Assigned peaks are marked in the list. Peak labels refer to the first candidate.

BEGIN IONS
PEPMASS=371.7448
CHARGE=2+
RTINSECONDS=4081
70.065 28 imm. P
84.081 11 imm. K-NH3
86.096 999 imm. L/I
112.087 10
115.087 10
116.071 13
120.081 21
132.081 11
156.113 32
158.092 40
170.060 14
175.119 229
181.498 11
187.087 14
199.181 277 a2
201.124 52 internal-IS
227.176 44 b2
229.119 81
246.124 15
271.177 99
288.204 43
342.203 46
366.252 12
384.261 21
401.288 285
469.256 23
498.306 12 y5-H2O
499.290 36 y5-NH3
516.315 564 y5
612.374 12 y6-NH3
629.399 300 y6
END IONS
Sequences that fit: {"LISGKPK": "fair"}
Precursor neutral mass: 741.475 Da

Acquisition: Species: Toxoplasma gondii ME49. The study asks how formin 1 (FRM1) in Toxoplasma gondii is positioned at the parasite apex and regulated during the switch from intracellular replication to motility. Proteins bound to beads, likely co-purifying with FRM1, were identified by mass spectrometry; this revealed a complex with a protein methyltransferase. Sample conditions: strain: ME49; extract: in-gel tryptic digest. The enzyme used for digestion was trypsin. Instrument | Orbitrap Eclipse.